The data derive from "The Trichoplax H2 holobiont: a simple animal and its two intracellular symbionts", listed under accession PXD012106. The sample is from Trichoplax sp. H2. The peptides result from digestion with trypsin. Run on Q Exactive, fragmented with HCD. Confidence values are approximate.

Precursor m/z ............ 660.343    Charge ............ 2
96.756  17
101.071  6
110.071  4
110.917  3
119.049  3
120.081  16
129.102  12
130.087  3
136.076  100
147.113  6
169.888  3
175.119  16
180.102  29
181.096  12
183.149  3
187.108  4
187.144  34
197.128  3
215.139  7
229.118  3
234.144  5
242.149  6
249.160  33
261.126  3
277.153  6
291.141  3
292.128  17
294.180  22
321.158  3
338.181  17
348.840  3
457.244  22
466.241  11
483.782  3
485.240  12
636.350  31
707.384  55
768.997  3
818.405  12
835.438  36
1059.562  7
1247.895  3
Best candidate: [Gln->pyro-Glu]-QPLYQAGLQYR, high, 99%
Calculated mass: 1318.6670 Da | Residues whose order the peaks leave open: Q1-Y4, G7-L8
Interpreted peaks: 175.119 is y1; 338.181 is y2; 466.241 is y3; 636.350 is y5; 707.384 is y6; 835.438 is y7; 485.240 is b4; 321.158 is y2-NH3; 181.096 is a2; 294.180 is a3; 457.244 is a4; 242.149 is int. LQ; 249.160 is int. LY-CO; 277.153 is int. LY; 292.128 is int. YQ; 101.071 is imm(Q); 136.076 is imm(Y)